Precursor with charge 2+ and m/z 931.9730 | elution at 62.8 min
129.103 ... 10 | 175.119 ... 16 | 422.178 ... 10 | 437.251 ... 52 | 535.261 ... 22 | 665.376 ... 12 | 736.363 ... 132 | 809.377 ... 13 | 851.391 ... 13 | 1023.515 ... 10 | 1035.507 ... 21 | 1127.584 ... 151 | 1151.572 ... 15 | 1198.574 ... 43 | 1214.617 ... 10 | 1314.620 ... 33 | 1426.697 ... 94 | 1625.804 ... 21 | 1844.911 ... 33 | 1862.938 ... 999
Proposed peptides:
* [-17.0265]-QRGNLIYAIDSPDVYR	probable
Modifications: cyclisation to pyroglutamate on the N-terminus
Monoisotopic mass: 1861.9323 Da
Protein match: Nascent polypeptide-associated complex subunit alpha (EGD2, Q5ANP2)
Protein positions: 44-59
Observed mass: 1861.931 Da
Peak identities: 175.119 y1+; 422.178 b4-NH3+; 437.251 y3+; 535.261 b5-NH3+; 665.376 b6+; 736.363 y6+; 851.391 y7+; 1035.507 y9+; 1127.584 b10+; 1198.574 y10+; 1214.617 b11+; 1426.697 b13+; 1862.938 precursor+

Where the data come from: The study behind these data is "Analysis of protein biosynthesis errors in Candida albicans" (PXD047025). Source organism: Candida albicans. Conditions of this sample: strain: T0; genotype: wild type; material: cells; medium: YPD; time: exponential phase (OD 1.0-1.5). Digestion protease: trypsin. Acquisition was done on Q Exactive.